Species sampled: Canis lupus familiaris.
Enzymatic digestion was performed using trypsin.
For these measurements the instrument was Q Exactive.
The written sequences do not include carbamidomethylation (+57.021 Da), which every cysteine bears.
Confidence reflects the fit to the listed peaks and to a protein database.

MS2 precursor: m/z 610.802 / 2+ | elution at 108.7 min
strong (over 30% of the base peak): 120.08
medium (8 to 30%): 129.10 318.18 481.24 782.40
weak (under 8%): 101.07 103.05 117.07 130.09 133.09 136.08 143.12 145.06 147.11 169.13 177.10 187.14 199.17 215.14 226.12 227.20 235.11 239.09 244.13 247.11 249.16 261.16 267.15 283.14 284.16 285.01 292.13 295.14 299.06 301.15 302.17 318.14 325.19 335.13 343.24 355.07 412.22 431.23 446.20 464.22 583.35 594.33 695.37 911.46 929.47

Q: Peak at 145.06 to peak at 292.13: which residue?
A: Measured gap 147.07 versus residue mass 147.07: a match to phenylalanine (F).

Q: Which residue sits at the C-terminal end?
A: Lysine, i.e. K.

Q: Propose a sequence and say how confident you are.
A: SGFFSTIYGNK - 99%

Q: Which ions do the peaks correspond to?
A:
y1 147.11
y2 261.16
y3 318.18
y4 481.24
y5 594.33
y6 695.37
y7 782.40
y8 929.47
b2 145.06
b3 292.13
y1-H2O 129.10
y1-NH3 130.09
y2-NH3 244.13
y3-NH3 301.15
y4-NH3 464.22
y8-H2O 911.46
a2 117.07
internal TI-CO 187.14
internal TI 215.14
internal FS 235.11
internal FF-CO 267.15
internal STI-H2O 284.16
internal FF 295.14
internal STI 302.17
internal YGN 335.13
Imm-F 120.08
Imm-Y 136.08

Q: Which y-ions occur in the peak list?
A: y1, y2, y3, y4, y5, y6, y7 and y8.

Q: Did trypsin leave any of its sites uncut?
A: Zero.

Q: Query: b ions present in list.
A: b2 and b3.

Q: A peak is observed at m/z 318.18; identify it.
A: You are looking at y3 at m/z 318.18, which corresponds to the last 3 residues (GNK), charge 1+.